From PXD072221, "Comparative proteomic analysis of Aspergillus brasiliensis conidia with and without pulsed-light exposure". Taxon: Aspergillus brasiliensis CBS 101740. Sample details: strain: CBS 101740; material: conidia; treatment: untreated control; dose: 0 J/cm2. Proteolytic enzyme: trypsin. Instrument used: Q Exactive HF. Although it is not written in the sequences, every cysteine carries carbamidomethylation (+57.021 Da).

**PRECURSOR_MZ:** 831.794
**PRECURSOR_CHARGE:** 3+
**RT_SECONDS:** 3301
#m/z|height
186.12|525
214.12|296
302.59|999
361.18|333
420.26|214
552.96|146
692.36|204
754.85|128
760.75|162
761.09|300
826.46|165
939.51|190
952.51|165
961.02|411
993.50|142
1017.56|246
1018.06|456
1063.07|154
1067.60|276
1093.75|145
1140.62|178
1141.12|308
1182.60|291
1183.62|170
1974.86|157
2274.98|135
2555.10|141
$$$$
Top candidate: NVFVIGATNRPEQLDAALVRPGR, probability 60%; else anything else, probability 40%
Peak identities: 420.26 = y8++; 961.02 = y18++; 1017.56 = y19++; 1140.62 = y21++; 760.75 = y21+++; 214.12 = b2; 361.18 = b3; 952.51 = y18-NH3++; 186.12 = a2; 761.09 = y21+++ isotope; 1018.06 = y19++ isotope; 1141.12 = y21++ isotope